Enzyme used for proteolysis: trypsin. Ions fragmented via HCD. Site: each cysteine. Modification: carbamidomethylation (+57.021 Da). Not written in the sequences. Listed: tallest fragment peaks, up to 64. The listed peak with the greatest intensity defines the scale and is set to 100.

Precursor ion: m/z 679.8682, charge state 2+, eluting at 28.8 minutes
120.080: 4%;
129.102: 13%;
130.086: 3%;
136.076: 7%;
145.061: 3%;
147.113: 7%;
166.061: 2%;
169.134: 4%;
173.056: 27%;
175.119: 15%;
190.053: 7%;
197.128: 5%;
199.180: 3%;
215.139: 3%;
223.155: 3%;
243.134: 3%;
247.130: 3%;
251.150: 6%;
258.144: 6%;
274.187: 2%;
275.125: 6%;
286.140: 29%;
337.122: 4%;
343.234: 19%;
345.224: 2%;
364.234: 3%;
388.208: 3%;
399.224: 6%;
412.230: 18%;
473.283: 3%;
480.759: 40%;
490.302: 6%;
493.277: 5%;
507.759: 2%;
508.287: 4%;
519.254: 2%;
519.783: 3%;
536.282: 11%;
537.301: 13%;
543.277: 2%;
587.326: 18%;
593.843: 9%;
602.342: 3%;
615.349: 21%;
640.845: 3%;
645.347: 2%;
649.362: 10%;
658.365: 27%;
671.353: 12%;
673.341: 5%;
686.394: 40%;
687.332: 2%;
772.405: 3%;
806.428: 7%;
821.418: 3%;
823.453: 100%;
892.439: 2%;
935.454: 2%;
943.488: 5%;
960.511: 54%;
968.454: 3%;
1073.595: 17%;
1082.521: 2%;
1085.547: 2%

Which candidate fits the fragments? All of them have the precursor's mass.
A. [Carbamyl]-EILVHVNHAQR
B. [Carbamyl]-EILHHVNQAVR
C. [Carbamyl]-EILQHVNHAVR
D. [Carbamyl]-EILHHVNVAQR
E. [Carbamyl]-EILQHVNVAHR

Final answer: B, [Carbamyl]-EILHHVNQAVR. b and y ions matched to peaks: 9 for A, 22 for B, 14 for C, 17 for D and 9 for E.

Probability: 0.99
Ions assigned:
175.119 → y1 +R
274.187 → y2 +V
345.224 → y3 +A
473.283 → y4 +Q
587.326 → y5 +N
686.394 → y6 +V
823.453 → y7 +H
412.230 → y7++
960.511 → y8 +H
480.759 → y8++
1073.595 → y9 +L
537.301 → y9++
593.843 → y10++ +I
173.056 → b1 +[Carbamyl]-E
286.140 → b2 +I
399.224 → b3 +L
536.282 → b4 +H
673.341 → b5 +H
772.405 → b6 +V
507.759 → b8++ +NQ
1085.547 → b9 +A
543.277 → b9++
806.428 → y7-NH3
943.488 → y8-NH3
145.061 → a1
258.144 → a2
508.287 → a4
645.347 → a5
671.353 → parent-NH3++
223.155 → internal LH-CO
247.130 → internal HH-CO
251.150 → internal LH
275.125 → internal HH
364.234 → internal ILH
388.208 → internal LHH